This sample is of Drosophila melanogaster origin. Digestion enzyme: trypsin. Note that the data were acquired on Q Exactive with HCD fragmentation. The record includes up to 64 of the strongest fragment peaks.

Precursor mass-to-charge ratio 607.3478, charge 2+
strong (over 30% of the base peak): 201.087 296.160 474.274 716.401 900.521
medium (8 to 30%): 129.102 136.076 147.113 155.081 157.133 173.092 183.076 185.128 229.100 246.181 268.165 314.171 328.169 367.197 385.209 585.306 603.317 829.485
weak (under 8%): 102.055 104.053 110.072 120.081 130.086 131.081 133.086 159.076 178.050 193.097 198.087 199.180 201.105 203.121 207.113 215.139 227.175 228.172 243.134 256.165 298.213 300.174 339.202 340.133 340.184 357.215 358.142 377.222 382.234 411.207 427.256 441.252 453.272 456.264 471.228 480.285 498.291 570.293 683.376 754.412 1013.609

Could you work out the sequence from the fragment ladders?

The 2+ precursor ion, m/z 607.3478, has neutral mass 1212.681 Da.

With water plus a proton (19.018) as the starting point, the y ladder from the C-terminus reads:
y1 147.113: +128.095 = K
y2 246.181: +99.068 = V
y3 377.222: +131.041 = M
y4 474.274: +97.052 = P
y5 603.317: +129.043 = E
y6 716.401: +113.084 = L/I
y7 829.485: +113.084 = L/I
y8 900.521: +71.036 = A
y9 1013.609: +113.088 = L/I
Gap from the last y ion to MH+: 200.08 = tentatively A + E, or C + P, order unknown

For the b series, read from the N-terminus and start from a proton (1.007):
b2 201.087: +200.080 = tentatively A + E, or C + P, order unknown
b3 314.171: +113.084 = L/I
b4 385.209: +71.038 = A
b5 498.291: +113.082 = L/I

So far the sequence reads [200.080 Da]LALLEPMVK, with masses in place of the unread parts. Any L could be I.

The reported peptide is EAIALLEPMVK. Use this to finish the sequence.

EA weighs 200.080, for the gap of 200.080.
Total: 1212.679 Da calculated, 1212.681 Da from the precursor.

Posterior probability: 0.99
What each peak is: y(1) 147.113, y(2) 246.181, y(3) 377.222, y(4) 474.274, y(5) 603.317, y(6) 716.401, y(7) 829.485, y(8) 900.521, y(9) 1013.609, b(2) 201.087, b(3) 314.171, b(4) 385.209, b(5) 498.291, y(1)-H2O 129.102, y(1)-NH3 130.086, y(2)-H2O 228.172, y(4)-H2O 456.264, y(5)-H2O 585.306, b(2)-H2O 183.076, b(3)-H2O 296.160, b(4)-H2O 367.197, b(5)-H2O 480.285, a(1) 102.055, a(2) 173.092, a(4) 357.215, int. AI-CO 157.133, int. AI 185.128, int. LL-CO 199.180, int. PM-CO 201.105, int. LE-CO 215.139, int. LL 227.175, int. PM 229.100, int. LE 243.134, int. AIA 256.165, int. IAL 298.213, int. PMV 328.169, int. EPM-H2O 340.133, int. LEP 340.184, int. EPM 358.142, int. ALLE 427.256, int. LLEP 453.272, int. LEPM 471.228, imm. M 104.053